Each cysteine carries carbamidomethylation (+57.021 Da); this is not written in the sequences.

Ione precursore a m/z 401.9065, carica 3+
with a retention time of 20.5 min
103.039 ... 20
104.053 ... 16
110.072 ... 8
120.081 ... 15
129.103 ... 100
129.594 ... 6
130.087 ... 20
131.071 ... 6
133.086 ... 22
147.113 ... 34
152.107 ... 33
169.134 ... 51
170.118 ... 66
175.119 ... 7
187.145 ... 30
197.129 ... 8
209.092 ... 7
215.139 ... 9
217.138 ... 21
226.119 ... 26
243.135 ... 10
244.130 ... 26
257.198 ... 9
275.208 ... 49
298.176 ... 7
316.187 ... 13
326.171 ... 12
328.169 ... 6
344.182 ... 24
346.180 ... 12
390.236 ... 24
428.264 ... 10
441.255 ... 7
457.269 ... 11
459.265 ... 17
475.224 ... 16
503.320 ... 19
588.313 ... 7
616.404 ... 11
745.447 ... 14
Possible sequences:
1) LMK[+86.0368]EILDKK, 85%
Calculated mass: 1202.6944 Da; Intensity explained: 47%; Cleavages seen: 6 of 8; Protein's organism: Mus musculus; Measured neutral mass: 1202.698 Da; Order not shown by the fragments: L1-K3
Explained peaks: y1-H2O 129.103, y2 275.208, y1 147.113, y3 390.236, a2 217.138, y1-NH3 130.087, y4 503.320, b3 459.265, Imm-M 104.053, int(MK[+86.0368]E) 475.224, y6 745.447, int(K[+86.0368]EI) 457.269, y5 616.404, y2-H2O 257.198, b4 588.313, b3-H2O 441.255, y2-NH3²⁺ 129.594

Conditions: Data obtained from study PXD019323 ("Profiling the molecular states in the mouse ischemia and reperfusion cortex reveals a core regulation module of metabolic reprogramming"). The sample originates from Mus musculus. Enzyme: trypsin. Measured on Q Exactive Plus (HCD).